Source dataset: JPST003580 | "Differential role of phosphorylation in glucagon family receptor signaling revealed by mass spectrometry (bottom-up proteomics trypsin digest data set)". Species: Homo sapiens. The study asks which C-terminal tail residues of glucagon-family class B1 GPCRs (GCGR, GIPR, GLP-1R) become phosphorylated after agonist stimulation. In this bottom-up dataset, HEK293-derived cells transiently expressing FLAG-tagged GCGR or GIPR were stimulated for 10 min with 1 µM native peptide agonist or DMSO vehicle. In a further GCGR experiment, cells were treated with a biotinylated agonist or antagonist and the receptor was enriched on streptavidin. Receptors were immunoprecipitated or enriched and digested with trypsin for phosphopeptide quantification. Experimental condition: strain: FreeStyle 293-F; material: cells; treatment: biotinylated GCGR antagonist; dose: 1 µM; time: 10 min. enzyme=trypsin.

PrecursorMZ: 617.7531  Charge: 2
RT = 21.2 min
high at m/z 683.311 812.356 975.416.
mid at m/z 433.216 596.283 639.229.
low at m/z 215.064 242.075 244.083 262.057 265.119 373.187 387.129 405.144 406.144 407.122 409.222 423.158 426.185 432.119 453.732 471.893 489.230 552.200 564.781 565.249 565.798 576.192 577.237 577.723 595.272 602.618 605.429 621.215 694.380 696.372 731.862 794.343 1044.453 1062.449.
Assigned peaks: 433.216 -> y4, 596.283 -> y5, 683.311 -> y6, 812.356 -> y7, 975.416 -> y8, 1062.449 -> y9, 423.158 -> b3, 552.200 -> b4, 639.229 -> b5, 794.343 -> y7-H2O, 1044.453 -> y9-H2O, 242.075 -> b2-H2O, 405.144 -> b3-H2O, 621.215 -> b5-H2O
Assignment: (cam)-DSYESYGNSR [highly likely]
Elemental formula: C50H71N15O22
Calculated monoisotopic mass: 1233.4898 Da
Precursor error: +1.5 ppm
Bonds covered: 6 of 9
Measured neutral mass: 1233.492 Da
Order not shown by the fragments: G7-R10